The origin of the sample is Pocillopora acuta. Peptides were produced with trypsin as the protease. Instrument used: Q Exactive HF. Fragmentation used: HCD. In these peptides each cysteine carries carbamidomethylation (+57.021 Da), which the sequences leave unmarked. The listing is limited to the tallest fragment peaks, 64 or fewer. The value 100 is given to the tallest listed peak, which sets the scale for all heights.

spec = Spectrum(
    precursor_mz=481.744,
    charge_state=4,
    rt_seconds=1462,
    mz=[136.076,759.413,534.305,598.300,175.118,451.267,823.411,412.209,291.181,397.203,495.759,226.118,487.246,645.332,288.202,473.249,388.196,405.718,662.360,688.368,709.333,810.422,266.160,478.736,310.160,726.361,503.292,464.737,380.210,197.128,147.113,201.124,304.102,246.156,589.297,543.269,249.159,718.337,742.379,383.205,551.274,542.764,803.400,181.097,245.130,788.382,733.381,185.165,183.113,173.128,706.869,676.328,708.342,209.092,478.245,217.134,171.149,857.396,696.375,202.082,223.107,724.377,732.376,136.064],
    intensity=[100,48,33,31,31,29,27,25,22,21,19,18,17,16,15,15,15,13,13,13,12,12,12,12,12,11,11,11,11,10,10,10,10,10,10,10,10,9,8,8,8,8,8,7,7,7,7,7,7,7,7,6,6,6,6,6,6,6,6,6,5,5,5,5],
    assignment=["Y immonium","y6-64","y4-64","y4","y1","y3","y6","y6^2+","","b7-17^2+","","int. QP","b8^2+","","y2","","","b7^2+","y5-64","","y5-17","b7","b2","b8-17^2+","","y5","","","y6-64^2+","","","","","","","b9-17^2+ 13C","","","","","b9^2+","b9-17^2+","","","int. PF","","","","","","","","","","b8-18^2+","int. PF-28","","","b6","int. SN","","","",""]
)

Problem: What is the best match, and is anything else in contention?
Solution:
1. HKPFVSNYQPQM(+15.99)YIR (secure)